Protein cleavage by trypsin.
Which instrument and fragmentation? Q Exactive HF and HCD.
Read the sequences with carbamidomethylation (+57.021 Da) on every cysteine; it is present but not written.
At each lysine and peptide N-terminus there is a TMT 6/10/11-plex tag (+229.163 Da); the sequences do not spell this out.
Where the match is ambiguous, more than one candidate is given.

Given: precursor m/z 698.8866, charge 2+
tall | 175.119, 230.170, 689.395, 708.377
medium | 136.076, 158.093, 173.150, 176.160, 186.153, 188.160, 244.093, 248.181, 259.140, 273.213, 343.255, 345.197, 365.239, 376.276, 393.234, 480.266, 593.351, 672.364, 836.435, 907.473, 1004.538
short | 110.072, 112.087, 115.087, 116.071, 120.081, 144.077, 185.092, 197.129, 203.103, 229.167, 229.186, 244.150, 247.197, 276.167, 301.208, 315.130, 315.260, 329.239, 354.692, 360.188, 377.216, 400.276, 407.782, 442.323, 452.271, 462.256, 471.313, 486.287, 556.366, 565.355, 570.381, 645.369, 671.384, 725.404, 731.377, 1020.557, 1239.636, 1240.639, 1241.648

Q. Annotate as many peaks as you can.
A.
mz,ion
175.119,y1+
276.167,y2+
377.216,y3+
689.395,y6+
345.197,y6++
1004.538,y9+
393.234,b1+
480.266,b2+
593.351,b3+
708.377,b4+
836.435,b5+
907.473,b6+
1020.557,b7+
158.093,y1-NH3+
259.140,y2-NH3+
360.188,y3-NH3+
671.384,y6-H2O+
672.364,y6-NH3+
462.256,b2-H2O+
365.239,a1+
452.271,a2+
565.355,a3+
185.092,internal TT-H2O
203.103,internal TT
244.093,internal DQ
315.130,internal DQA
112.087,imm R-NH3
136.076,imm Y
230.170,whole tag

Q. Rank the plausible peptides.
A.
* YSLDQALTTR 99%

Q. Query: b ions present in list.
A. b1, b2, b3, b4, b5, b6 and b7.

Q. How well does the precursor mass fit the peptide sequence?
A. Calc. m/z 698.8853, error +1.8 ppm.

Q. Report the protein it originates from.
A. serine--tRNA ligase (EMIHUDRAFT_421500, R1CM81), residues 47 to 56 (other genes whose proteins hold it: 2).

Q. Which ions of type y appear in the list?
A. y1, y2, y3, y6 and y9.